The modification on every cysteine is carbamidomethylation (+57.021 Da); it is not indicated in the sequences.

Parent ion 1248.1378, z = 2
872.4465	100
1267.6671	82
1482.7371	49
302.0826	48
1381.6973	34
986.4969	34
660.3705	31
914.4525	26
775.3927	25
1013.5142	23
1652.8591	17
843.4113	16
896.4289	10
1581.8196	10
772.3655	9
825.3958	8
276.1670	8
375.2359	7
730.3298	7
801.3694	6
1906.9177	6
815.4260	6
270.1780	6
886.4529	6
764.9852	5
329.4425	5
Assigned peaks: 276.1670 [y2] | 375.2359 [y3] | 660.3705 [y6] | 772.3655 [b7] | 775.3927 [y7] | 825.3958 [b8-H2O] | 843.4113 [b8] | 872.4465 [y8] | 886.4529 [a9] | 896.4289 [b9-H2O] | 914.4525 [b9] | 986.4969 [y9] | 1013.5142 [b10] | 1267.6671 [y12] | 1381.6973 [y13] | 1482.7371 [y14] | 1581.8196 [y15] | 1652.8591 [y16]
Candidates, best first:
1. LLEEASEAAVTNPALNPN[Deamidated]GEVVTR (prob. 98%)
Formula: C106H175N29O40 | Precursor error: +2.4 ppm | Intensity explained: 85% | Bonds covered: 12 of 23 | Observed mass: 2494.261 Da | Residues whose order the peaks leave open: L1-E7, P13-L15, G19-V21, T23-R24

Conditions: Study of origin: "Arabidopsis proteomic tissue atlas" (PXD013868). Biological source: Arabidopsis thaliana. Conditions of this sample: strain: Columbia-0; genotype: wild type. Digestion enzyme: trypsin. The fragmentation method was HCD, and the measurements were made on Q Exactive HF.